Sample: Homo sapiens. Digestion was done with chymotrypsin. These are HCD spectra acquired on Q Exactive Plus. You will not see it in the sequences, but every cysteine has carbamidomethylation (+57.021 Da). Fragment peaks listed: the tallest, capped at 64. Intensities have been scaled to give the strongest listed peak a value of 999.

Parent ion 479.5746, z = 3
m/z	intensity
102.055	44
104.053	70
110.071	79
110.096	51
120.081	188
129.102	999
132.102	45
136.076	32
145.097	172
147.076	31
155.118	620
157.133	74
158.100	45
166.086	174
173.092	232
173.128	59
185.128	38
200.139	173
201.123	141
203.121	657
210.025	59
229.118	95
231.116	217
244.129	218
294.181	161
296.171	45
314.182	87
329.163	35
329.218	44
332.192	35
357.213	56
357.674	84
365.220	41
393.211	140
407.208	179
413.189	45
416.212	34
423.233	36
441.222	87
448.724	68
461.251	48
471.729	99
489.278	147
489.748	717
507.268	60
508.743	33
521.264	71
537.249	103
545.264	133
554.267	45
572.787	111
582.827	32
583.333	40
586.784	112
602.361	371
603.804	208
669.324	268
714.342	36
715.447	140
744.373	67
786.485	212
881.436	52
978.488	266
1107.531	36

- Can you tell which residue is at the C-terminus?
  F, that is, phenylalanine.

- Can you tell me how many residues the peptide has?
  Peptide length = 12 residues.

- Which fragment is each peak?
  imm. E = 102.055 | imm. M = 104.053 | imm. H = 110.071 | imm. F = 120.081 | y1 = 166.086 | a2 = 203.121 | b2 = 231.116 | y7++ = 441.222 | y8++ = 489.748 | y9-H2O++ = 545.264 | y9++ = 554.267 | b10++ = 586.784 | y10++ = 603.804 | y11++ = 669.324 | internal-PHRHEG = 714.342 | y6 = 744.373 | y7 = 881.436 | y8 = 978.488 | y9 = 1107.531

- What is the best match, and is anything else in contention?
  VMVEPHRHEGVF (confident)

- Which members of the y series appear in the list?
  y1, y6, y7, y8, y9, y10 and y11.